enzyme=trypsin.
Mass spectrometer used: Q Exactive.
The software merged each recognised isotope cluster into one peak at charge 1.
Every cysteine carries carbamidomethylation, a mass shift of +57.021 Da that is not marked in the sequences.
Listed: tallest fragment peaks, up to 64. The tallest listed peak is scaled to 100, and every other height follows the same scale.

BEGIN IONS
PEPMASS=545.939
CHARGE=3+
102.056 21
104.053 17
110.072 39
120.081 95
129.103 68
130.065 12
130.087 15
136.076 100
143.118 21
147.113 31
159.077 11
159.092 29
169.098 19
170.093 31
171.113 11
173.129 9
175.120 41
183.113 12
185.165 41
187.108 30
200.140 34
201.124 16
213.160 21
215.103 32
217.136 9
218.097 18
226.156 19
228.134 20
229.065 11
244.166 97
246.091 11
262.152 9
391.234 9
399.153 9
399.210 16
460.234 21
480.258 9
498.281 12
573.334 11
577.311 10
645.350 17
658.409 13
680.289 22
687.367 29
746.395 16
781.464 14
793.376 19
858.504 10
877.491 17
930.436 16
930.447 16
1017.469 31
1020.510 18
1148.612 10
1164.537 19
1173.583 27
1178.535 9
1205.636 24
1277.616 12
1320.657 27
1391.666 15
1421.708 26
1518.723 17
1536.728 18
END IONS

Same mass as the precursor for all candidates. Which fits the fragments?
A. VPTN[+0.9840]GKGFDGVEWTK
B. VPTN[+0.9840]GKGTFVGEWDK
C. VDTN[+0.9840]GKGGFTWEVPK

C, VDTN[+0.9840]GKGGFTWEVPK.

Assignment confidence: very likely
Fragment annotation: 102.056 is immonium E | 120.081 is immonium F | 129.103 is y1-H2O | 130.087 is y1-NH3 | 147.113 is y1 | 159.092 is immonium W | 187.108 is a2 | 215.103 is b2 | 226.156 is y2-H2O | 244.166 is y2 | 1020.510 is y9 | 1148.612 is y10 | 1164.537 is b11 | 1205.636 is y11 | 1320.657 is y12 | 1421.708 is y13 | 1518.723 is y14-H2O | 1536.728 is y14